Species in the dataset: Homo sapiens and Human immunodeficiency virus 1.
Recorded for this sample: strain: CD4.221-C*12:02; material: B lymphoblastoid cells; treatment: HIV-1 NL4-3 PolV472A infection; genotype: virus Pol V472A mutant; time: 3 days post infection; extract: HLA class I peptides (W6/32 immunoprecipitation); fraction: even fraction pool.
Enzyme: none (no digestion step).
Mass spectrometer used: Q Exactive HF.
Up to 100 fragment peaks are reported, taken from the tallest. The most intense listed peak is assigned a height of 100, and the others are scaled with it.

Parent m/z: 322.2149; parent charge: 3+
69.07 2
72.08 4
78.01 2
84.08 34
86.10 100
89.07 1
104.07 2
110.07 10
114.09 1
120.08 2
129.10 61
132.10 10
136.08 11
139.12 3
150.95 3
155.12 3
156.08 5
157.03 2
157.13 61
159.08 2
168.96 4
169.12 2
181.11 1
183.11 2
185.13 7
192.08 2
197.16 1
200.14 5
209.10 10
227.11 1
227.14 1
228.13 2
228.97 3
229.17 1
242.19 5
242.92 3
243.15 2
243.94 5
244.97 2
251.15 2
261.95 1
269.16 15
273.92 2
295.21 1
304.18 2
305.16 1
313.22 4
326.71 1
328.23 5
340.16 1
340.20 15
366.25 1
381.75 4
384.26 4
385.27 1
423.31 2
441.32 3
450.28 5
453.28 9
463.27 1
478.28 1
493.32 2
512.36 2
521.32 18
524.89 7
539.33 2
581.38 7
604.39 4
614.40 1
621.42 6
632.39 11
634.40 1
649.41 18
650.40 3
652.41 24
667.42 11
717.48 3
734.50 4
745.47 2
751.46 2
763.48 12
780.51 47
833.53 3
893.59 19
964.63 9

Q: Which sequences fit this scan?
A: AIKAKIAHL (0.99)

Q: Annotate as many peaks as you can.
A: 132.10 (y1+); 269.16 (y2+); 340.20 (y3+); 453.28 (y4+); 227.14 (y4++); 581.38 (y5+); 652.41 (y6+); 326.71 (y6++); 780.51 (y7+); 893.59 (y8+); 185.13 (b2+); 313.22 (b3+); 384.26 (b4+); 512.36 (b5+); 833.53 (b8+); 114.09 (y1-H2O+); 251.15 (y2-H2O+); 763.48 (y7-NH3+); 295.21 (b3-H2O+); 366.25 (b4-H2O+); 157.13 (a2+); 964.63 (precursor+); 181.11 (internal AH-CO); 200.14 (internal KA); 209.10 (internal AH); 242.19 (internal IK); 328.23 (internal KAK); 441.32 (internal IKAK); 450.28 (internal KIAH); 84.08 (imm K-NH3); 86.10 (imm L/I); 110.07 (imm H)